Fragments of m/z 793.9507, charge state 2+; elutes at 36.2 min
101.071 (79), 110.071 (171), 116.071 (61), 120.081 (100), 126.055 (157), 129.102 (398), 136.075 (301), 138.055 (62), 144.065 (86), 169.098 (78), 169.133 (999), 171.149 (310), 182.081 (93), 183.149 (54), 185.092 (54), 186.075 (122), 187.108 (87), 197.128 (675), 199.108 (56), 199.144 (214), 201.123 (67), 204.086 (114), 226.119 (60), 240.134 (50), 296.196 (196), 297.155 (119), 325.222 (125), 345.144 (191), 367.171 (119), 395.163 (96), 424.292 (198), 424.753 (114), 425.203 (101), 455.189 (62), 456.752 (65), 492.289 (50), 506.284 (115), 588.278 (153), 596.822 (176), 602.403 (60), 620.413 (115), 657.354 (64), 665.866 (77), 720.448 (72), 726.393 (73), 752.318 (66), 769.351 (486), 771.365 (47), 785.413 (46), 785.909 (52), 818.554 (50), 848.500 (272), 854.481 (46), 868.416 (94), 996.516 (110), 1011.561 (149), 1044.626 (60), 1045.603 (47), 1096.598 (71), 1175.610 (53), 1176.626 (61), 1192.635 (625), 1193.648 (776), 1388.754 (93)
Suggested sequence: VVPVPVKVPAQQYY - 99%
Modified residues: none
Chemical formula: C77H119N17O19
Intensity explained: 47%
Cleavages seen: 8 of 13
Source protein: Cuticle protein 8-like (LOC103512186, A0A1S4EF94)
Species: Diaphorina citri
Observed mass: 1585.887 Da
Fragment matches: 101.071 [Imm-Q] | 136.075 [Imm-Y] | 171.149 [a2] | 182.081 [y1] | 199.144 [b2] | 296.196 [b3] | 297.155 [internal PAQ] | 325.222 [internal PVK] | 345.144 [y2] | 424.292 [internal VPVK] | 455.189 [y3-H2O] | 588.278 [internal PAQQY] | 596.822 [y10^2+] | 620.413 [internal PVPVKV] | 752.318 [y6-NH3] | 769.351 [y6] | 818.554 [b8] | 868.416 [y7] | 996.516 [y8] | 1175.610 [y10-NH3] | 1192.635 [y10] | 1193.648 [y10 isotope] | 1388.754 [y12]

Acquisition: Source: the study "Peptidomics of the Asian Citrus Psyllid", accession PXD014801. The specimen is from Diaphorina citri. No enzymatic digestion preceded the measurement of these peptides. Run on Orbitrap Fusion Lumos.